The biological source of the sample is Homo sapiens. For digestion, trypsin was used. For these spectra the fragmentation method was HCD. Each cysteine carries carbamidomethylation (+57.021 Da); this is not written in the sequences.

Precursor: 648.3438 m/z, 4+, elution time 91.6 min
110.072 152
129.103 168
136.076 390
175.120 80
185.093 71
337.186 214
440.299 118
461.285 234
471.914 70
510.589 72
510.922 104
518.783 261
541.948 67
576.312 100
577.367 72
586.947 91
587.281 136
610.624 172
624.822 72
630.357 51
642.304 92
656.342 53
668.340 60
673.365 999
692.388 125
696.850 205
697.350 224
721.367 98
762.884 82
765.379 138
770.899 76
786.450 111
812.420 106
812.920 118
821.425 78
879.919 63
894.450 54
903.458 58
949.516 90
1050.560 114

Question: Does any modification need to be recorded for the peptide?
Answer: The answer is no.

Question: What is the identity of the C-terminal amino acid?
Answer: R = arginine.

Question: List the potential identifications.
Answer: RAIVHDNKDGTYAVTYIPDKTGR
Confidence: 0.99

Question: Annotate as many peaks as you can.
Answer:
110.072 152 immonium H
129.103 168 none
136.076 390 immonium Y
175.120 80 y1+
185.093 71 none
337.186 214 y6++
440.299 118 b4+
461.285 234 y4+
471.914 70 none
510.589 72 none
510.922 104 none
518.783 261 none
541.948 67 none
576.312 100 y5+
577.367 72 none
586.947 91 none
587.281 136 none
610.624 172 none
624.822 72 none
630.357 51 none
642.304 92 none
656.342 53 y6-NH3+
668.340 60 none
673.365 999 y6+
692.388 125 b6+
696.850 205 none
697.350 224 none
721.367 98 b13++
762.884 82 y14-NH3++
765.379 138 none
770.899 76 b14++
786.450 111 y7+
812.420 106 b15-H2O++
812.920 118 b15-H2O++ isotope
821.425 78 b15++
879.919 63 none
894.450 54 b16-NH3++
903.458 58 none
949.516 90 y8+
1050.560 114 y9+